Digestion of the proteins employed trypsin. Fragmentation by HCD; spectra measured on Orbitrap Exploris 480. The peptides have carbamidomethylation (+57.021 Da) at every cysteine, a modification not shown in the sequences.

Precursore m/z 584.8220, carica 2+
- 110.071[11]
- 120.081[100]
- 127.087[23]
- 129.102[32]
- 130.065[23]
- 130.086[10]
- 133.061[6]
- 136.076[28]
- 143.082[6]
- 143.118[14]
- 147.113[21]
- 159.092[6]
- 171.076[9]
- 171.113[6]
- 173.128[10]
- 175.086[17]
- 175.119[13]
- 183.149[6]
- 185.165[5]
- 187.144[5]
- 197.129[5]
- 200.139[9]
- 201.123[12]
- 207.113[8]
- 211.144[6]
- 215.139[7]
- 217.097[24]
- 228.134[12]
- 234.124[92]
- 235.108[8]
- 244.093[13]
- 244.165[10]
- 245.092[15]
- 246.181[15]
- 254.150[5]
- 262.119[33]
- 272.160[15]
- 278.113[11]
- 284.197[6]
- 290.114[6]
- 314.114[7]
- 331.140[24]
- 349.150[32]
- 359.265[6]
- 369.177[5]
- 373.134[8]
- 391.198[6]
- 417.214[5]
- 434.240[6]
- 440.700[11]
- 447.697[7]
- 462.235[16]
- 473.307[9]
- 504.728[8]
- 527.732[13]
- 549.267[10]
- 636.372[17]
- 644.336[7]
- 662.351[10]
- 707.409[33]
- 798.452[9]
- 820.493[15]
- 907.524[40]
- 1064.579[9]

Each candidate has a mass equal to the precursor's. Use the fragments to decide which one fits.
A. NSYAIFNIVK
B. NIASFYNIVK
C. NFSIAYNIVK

Candidate C: NFSIAYNIVK.

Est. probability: 99%
Peak assignments: 120.081 [imm. F], 234.124 [a2], 907.524 [y8], 262.119 [b2], 707.409 [y6], 349.150 [b3], 129.102 [y1-18], 136.076 [imm. Y], 217.097 [int FS-18], 331.140 [b3-18], 147.113 [y1], 636.372 [y5], 462.235 [b4], 820.493 [y7], 272.160 [int SIA], 245.092 [b2-17], 246.181 [y2], 201.123 [int SI], 228.134 [int NI], 278.113 [int YN], 173.128 [int SI-28], 130.086 [y1-17], 200.139 [int NI-28], 473.307 [y4], 235.108 [int FS], 207.113 [int FS-28], 391.198 [int YNI], 434.240 [a4], 359.265 [y3], 254.150 [int SIA-18]